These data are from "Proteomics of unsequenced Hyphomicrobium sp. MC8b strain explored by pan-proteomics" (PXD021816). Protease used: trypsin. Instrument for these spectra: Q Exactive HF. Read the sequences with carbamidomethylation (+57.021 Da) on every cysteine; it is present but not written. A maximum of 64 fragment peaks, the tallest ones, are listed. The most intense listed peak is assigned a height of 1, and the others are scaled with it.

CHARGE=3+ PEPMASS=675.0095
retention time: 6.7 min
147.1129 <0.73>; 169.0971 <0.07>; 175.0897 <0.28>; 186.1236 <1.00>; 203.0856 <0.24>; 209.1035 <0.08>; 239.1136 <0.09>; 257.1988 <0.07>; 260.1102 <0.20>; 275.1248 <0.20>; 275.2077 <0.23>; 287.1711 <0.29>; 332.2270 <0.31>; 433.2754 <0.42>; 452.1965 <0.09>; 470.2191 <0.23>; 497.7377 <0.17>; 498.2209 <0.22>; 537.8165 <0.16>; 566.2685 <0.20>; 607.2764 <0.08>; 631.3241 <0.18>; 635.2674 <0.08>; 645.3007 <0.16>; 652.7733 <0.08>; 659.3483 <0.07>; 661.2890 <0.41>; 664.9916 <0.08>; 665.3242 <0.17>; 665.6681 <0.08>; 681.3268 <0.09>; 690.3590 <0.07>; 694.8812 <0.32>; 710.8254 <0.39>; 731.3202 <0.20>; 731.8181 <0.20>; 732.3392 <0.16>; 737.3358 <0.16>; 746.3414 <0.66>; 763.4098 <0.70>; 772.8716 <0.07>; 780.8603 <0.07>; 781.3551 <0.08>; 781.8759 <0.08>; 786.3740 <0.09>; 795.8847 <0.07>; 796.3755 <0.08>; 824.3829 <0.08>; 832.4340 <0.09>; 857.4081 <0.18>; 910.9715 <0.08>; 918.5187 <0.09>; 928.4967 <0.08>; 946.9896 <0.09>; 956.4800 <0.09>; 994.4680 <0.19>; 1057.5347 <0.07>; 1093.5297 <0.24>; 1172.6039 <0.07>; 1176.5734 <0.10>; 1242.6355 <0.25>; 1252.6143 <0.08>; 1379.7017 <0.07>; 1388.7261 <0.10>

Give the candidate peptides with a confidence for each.
- MAGTHHAQDRSEVAVTGKK (0.99)

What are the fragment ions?
147.1129 = y1 | 275.2077 = y2 | 332.2270 = y3 | 433.2754 = y4 | 918.5187 = y9 | 537.8165 = y10^2+ | 659.3483 = y12^2+ | 1388.7261 = y13 | 694.8812 = y13^2+ | 763.4098 = y14^2+ | 910.9715 = y17^2+ | 203.0856 = b2 | 260.1102 = b3 | 498.2209 = b5 | 635.2674 = b6 | 661.2890 = b12^2+ | 710.8254 = b13^2+ | 746.3414 = b14^2+ | 795.8847 = b15^2+ | 257.1988 = y2-18 | 1172.6039 = y11-17 | 652.7733 = b12-17^2+ | 737.3358 = b14-18^2+ | 175.0897 = a2 | 470.2191 = a5 | 607.2764 = a6 | 186.1236 = int(GK) | 209.1035 = int(HA) | 239.1136 = int(TH) | 275.1248 = int(HH) | 287.1711 = int(TGK)

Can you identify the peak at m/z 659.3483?
mz=659.3483; ion=y12^2+; description=the last 12 residues (QDRSEVAVTGKK), charge 2+

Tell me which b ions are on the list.
b2, b3, b5, b6, b12, b13, b14 and b15.

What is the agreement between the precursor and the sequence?
We calculate m/z 675.0094, so the error is +0.1 ppm.